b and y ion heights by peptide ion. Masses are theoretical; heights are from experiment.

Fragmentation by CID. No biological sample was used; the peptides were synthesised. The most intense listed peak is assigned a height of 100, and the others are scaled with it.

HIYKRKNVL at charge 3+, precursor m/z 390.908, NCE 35
126.0788 1 b2 2+
132.1019 11 y1
231.1703 3 y2
237.1577 1 y4 2+
251.1503 21 b2
271.6579 1 b4 2+
315.2083 2 y5 2+
345.2133 1 y3
349.7085 1 b5 2+
379.2558 17 y6 2+
413.7560 6 b6 2+
414.2136 3 b3
460.7874 42 y7 2+
470.7774 9 b7 2+
473.3082 2 y4
517.3295 58 y8 2+
520.3116 100 b8 2+
542.3085 1 b4
629.4093 1 y5
698.4097 1 b5
757.5043 1 y6
826.5046 1 b6
920.5676 1 y7

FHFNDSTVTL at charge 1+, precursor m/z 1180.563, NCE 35
432.2030 4 b3
433.2657 1 y4
520.2977 1 y5
546.2460 3 b4
635.3246 1 y6
661.2729 15 b5
748.3049 8 b6
749.3676 1 y7
849.3526 14 b7
896.4360 4 y8
948.4210 100 b8
1033.4949 2 y9
1049.4686 38 b9

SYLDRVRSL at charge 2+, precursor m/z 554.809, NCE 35
219.1339 4 y2
251.1026 15 b2
315.7059 100 y5 2+
364.1867 4 b3
373.2194 4 y6 2+
375.2350 6 y3
429.7614 6 y7 2+
445.7458 43 b7 2+
474.3035 14 y4
479.2137 3 b4
489.2618 25 b8 2+
511.2931 3 y8 2+
630.4045 2 y5
635.3148 7 b5
734.3832 6 b6
745.4315 2 y6
858.5156 1 y7
890.4843 1 b7
977.5163 1 b8
1021.5789 1 y8

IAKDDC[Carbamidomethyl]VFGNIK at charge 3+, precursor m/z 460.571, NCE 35
147.1128 1 y1
157.1153 2 b3 2+
185.1284 4 b2
187.6235 1 y3 2+
216.1343 1 y4 2+
260.1969 1 y2
272.1423 2 b5 2+
289.6685 17 y5 2+
313.2234 1 b3
339.2027 4 y6 2+
352.1576 11 b6 2+
374.2398 1 y3
401.6918 1 b7 2+
419.2180 2 y7 2+
428.2504 1 b4
431.2613 30 y4
475.2260 5 b8 2+
476.7315 1 y8 2+
503.7368 1 b9 2+
543.2773 2 b5
560.7582 1 b10 2+
578.3297 100 y5
598.2924 23 y10 2+
617.3002 1 b11 2+
633.8110 52 y11 2+
677.3981 8 y6
703.3079 19 b6
802.3763 12 b7
837.4287 1 y7
949.4448 1 b8
952.4557 1 y8
1006.4662 1 b9
1067.4827 1 y9
1120.5092 1 b10

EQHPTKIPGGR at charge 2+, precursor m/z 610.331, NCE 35
175.1190 1 y1
232.1404 1 y2
250.1530 1 y5 2+
258.1085 3 b2
289.1619 1 y3
297.1375 1 b5 2+
314.2005 2 y6 2+
361.1850 1 b6 2+
386.2146 46 y4
395.1674 28 b3
413.2507 6 y8 2+
466.2534 1 b8 2+
481.7802 28 y9 2+
492.2201 1 b4
499.2987 14 y5
545.8094 13 y10 2+
593.2678 39 b5
627.3937 7 y6
721.3628 3 b6
728.4413 10 y7
825.4941 100 y8
834.4468 7 b7
931.4996 1 b8
962.5530 7 y9
988.5211 1 b9
1045.5425 2 b10
1090.6116 1 y10

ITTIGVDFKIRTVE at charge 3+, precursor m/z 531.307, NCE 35
215.1390 11 b2
247.1288 1 y2
309.1845 1 y5 2+
316.1867 1 b3
348.1765 1 y3
373.2320 1 y6 2+
429.2708 2 b4
446.7662 20 y7 2+
486.2922 1 b5
488.2791 1 b9 2+
504.2776 1 y4
504.2797 1 y8 2+
553.8138 2 y9 2+
582.3246 21 y10 2+
585.3607 1 b6
617.3617 1 y5
622.8717 1 b11 2+
638.8666 20 y11 2+
673.3956 1 b12 2+
689.3904 100 y12 2+
700.3876 3 b7
722.9297 3 b13 2+
739.9143 35 y13 2+
847.4560 1 b8
892.5251 1 y7
975.5510 1 b9
1007.5520 1 y8
1163.6418 1 y10

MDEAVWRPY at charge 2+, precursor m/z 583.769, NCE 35
247.0747 8 b2
279.1339 54 y2
311.1608 1 y4 2+
376.1173 8 b3
396.2136 1 y6 2+
435.2350 37 y3
444.7053 4 b7 2+
447.1544 18 b4
460.7349 2 y7 2+
493.2317 6 b8 2+
518.2484 22 y8 2+
546.2228 53 b5
621.3143 100 y4
720.3828 25 y5
732.3021 22 b6
791.4199 11 y6
888.4033 82 b7
920.4625 9 y7
985.4560 1 b8
1035.4894 4 y8